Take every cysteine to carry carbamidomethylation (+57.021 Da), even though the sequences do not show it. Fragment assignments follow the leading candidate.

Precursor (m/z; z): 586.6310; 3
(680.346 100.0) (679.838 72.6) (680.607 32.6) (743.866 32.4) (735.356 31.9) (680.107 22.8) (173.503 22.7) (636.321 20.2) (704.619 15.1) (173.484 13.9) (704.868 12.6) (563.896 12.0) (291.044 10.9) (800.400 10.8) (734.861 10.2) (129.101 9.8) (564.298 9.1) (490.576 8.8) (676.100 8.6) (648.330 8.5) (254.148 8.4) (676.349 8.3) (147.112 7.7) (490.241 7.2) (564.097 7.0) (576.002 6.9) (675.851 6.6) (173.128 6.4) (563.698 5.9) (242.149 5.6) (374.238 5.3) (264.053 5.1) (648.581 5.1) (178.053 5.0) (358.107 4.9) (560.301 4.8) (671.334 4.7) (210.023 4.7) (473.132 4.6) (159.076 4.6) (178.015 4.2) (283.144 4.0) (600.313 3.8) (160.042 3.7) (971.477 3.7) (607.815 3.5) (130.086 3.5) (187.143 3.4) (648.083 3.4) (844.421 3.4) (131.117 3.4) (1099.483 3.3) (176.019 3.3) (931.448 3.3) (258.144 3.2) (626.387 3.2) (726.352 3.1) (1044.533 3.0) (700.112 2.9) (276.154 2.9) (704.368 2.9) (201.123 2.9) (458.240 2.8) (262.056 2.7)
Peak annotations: y1+ 147.11; y4+ 374.24; y6+ 560.30; y10+ 971.48; y11++ 564.30; y12++ 607.82; y13++ 636.32; y14++ 679.84; y15++ 743.87; y16++ 800.40; b2+ 159.08; y1-H2O+ 129.10; y1-NH3+ 130.09; y7-H2O+ 671.33; y15-H2O++ 734.86; y15-NH3++ 735.36; b3-H2O+ 254.15
Ranking:
* ASLQSGSRPGQEGEGGLK 99%
Modifications: none
Chemical formula: C71H120N24O28
Calculated monoisotopic mass: 1756.8704 Da
Matched intensity: 37%
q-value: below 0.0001
Observed mass: 1756.871 Da
Order not fixed by the main ion series: A1-S2, P9-E12, G13-E14, G15-L17

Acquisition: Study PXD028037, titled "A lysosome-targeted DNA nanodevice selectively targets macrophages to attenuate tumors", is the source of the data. This sample is of Mus musculus origin. enzyme=trypsin. The instrument in this experiment was Orbitrap Fusion Lumos; ions were fragmented by HCD.